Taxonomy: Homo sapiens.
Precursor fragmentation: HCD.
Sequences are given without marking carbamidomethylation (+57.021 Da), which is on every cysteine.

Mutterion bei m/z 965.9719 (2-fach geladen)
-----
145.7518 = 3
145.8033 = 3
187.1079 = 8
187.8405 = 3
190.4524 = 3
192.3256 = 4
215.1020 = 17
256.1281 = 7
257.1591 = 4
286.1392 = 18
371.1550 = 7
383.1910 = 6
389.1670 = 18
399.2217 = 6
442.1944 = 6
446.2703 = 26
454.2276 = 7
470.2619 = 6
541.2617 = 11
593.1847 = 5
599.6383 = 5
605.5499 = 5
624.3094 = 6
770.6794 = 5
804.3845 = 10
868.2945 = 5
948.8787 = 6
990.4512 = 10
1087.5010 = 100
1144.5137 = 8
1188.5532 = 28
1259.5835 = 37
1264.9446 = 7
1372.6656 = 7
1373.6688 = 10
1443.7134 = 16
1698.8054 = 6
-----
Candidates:
1. SSVDVALATPGEGGEDTLGR | 0.90
Elemental formula: C79H131N23O33; Monoisotopic mass: 1929.9280 Da; Source protein: Immunoglobulin superfamily containing leucine-rich repeat protein (ISLR, O14498); Observed mass: 1929.929 Da; Residues the ladder does not order: S1-D4, G11-E12, G13-D16, T17-R20
Fragment ions: 446.2703 (y4), 804.3845 (y8), 990.4512 (y10), 1087.5010 (y11), 1188.5532 (y12), 1259.5835 (y13), 1372.6656 (y14), 1443.7134 (y15), 389.1670 (b4), 256.1281 (b3-H2O), 371.1550 (b4-H2O), 541.2617 (b6-H2O), 187.1079 (int. SV), 215.1020 (int. VD), 286.1392 (int. DVA), 399.2217 (int. DVAL), 1373.6688 (y14 iso1)